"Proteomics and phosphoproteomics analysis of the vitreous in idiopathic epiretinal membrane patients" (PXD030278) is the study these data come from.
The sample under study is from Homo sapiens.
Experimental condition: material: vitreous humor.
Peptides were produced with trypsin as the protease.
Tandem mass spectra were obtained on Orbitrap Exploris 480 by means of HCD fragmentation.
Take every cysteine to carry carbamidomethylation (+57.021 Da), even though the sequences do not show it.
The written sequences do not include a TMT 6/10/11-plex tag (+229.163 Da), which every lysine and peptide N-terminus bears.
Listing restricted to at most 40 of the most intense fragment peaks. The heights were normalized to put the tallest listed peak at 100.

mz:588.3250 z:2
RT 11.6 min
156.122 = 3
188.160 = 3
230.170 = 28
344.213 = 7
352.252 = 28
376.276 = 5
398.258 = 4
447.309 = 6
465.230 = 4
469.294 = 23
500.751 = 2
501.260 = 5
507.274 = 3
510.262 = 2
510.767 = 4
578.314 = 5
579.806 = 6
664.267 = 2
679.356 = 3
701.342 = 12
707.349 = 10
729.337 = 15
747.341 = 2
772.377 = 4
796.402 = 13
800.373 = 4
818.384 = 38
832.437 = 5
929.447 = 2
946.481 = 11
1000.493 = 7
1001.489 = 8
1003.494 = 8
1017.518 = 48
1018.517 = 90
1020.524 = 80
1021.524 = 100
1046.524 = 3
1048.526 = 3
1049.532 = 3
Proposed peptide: GGYAEAK plus a sodium ion in place of a proton (+21.982 Da), site not determined, 25% / GGYAAEK + a sodium ion in place of a proton (+21.982 Da) (site open), 15%
The order of two neighbouring residues is in doubt.
Fragment assignments, assuming the first: 230.170: cleaved tag, 729.337: b5+, 701.342: a5+, 344.213: b2+, 579.806: prec-NH3++, 447.309: y2+, 578.314: b4+, 832.437: y5+, 376.276: y1+, 772.377: a6+, 800.373: b6+, 507.274: b3+